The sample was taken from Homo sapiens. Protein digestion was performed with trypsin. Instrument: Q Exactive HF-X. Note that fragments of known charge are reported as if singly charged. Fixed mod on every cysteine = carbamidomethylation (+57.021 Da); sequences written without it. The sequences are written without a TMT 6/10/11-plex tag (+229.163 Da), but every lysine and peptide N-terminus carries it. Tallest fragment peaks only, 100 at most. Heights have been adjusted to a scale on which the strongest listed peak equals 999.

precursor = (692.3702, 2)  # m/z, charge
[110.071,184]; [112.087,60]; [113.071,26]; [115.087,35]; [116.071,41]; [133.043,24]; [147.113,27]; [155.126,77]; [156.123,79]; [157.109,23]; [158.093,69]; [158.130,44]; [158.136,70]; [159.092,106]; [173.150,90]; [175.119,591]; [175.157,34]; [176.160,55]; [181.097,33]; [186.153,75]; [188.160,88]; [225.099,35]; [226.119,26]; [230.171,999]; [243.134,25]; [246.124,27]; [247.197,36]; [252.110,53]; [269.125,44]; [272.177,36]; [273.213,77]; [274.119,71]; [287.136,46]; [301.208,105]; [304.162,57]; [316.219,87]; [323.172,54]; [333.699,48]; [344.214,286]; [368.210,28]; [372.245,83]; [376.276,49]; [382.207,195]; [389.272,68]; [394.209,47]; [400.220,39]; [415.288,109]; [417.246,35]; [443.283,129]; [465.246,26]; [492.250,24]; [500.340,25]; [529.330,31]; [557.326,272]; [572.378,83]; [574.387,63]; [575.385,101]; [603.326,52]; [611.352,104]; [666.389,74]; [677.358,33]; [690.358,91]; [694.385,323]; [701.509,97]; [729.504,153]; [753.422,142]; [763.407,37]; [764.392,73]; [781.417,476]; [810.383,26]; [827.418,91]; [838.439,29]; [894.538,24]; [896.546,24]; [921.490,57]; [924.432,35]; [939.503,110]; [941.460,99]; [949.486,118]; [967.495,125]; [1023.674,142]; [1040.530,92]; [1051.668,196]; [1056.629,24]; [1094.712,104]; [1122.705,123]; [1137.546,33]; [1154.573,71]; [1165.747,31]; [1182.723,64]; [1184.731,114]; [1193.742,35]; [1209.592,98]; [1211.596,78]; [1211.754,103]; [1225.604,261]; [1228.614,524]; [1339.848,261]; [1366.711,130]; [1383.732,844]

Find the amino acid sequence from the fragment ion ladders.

A precursor at m/z 692.3702 with charge 2+ means a neutral mass of 1382.726 Da.

y ions: C-terminus first, starting mass water plus a proton (19.018):
y1 175.119: +156.101 = R
y2 304.162: +129.043 = E
y3 417.246: +113.084 = L/I
y4 603.326: +186.080 = W
y5 690.358: +87.032 = S
y6 827.418: +137.060 = H
y7 941.460: +114.042 = N
y8 1040.530: +99.070 = V
Delta mass, final y ion to intact peptide (MH+): 343.20 = N with the terminal +229.16

The b ladder begins at 1.007 (a proton) and is read from the N-terminus:
b1 344.214: +343.207 = N with the terminal +229.16
b2 443.283: +99.069 = V
b3 557.326: +114.043 = N
b4 694.385: +137.059 = H
b5 781.417: +87.032 = S
b6 967.495: +186.078 = W
Gap from the last b ion to MH+ - H2O: 398.23 = a gap that this step does not resolve

The matching sequence is NVNHSWIER, which has a calculated mass of 1382.726 Da. The ladders do not distinguish L from I.

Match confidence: firm
Matched peaks: 110.07 immonium H | 112.09 immonium R-NH3 | 157.11 y1-H2O | 158.09 y1-NH3 | 159.09 immonium W | 175.12 y1 | 230.17 tag ion | 287.14 y2-NH3 | 304.16 y2 | 316.22 a1 | 344.21 b1 | 382.21 b5-H2O^2+ | 400.22 y3-NH3 | 415.29 a2 | 417.25 y3 | 443.28 b2 | 529.33 a3 | 557.33 b3 | 603.33 y4 | 666.39 a4 | 677.36 b4-NH3 | 690.36 y5 | 694.39 b4 | 753.42 a5 | 763.41 b5-H2O | 764.39 b5-NH3 | 781.42 b5 | 810.38 y6-NH3 | 827.42 y6 | 924.43 y7-NH3 | 939.50 a6 | 941.46 y7 | 949.49 b6-H2O | 967.50 b6 | 1040.53 y8 | 1383.73 prec